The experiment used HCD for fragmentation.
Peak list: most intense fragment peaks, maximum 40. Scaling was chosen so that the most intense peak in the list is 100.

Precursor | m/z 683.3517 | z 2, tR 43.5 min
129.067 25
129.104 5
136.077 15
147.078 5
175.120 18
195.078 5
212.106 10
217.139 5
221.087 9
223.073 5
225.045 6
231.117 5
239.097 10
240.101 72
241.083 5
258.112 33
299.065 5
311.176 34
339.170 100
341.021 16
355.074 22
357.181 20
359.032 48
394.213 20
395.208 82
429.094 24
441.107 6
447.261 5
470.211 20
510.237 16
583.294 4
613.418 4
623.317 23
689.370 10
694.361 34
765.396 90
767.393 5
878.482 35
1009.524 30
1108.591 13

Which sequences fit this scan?
1) EQVMIAALDYGR: 0.99

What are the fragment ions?
136.077 is imm(Y); 175.120 is y(1); 231.117 is internal VM; 240.101 is b(2)-18; 241.083 is b(2)-17; 258.112 is b(2); 339.170 is b(3)-18; 357.181 is b(3); 395.208 is y(3); 470.211 is b(4)-18; 510.237 is y(4); 583.294 is b(5)-18; 623.317 is y(5); 694.361 is y(6); 765.396 is y(7); 878.482 is y(8); 1009.524 is y(9); 1108.591 is y(10)